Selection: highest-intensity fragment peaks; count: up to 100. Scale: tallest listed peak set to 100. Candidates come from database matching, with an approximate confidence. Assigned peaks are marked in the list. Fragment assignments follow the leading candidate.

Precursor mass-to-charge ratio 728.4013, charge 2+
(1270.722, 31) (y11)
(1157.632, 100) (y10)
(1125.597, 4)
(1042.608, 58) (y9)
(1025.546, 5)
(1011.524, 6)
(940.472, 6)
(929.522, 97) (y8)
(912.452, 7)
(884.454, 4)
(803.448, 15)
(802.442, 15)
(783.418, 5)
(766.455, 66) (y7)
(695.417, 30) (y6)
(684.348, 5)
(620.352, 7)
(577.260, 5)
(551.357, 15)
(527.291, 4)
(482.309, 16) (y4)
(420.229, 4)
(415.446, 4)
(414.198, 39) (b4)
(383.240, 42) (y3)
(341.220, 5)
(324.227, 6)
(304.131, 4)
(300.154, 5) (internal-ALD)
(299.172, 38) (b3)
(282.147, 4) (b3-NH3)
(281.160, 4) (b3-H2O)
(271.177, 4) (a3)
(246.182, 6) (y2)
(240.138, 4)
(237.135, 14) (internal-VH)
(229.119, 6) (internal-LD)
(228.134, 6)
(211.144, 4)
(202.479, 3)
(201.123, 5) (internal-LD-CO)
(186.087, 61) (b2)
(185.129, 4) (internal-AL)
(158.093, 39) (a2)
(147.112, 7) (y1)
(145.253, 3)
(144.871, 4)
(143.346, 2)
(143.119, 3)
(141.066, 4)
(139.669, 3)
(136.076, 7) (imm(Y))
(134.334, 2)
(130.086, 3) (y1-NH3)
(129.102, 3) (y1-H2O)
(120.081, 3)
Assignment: NALDLYANVVHVK, secure
PTMs: none
Chemical formula: C66H106N18O19
Theoretical neutral mass: 1454.7882 Da
Mass error: -0.1 ppm
Bond coverage: 10 of 12

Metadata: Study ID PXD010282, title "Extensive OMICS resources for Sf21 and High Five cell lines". The study's record names Spodoptera frugiperda and Trichoplusia ni. Digestion: trypsin. Multiply charged fragments may be listed at their singly charged m/z, since the data were charge-deconvoluted.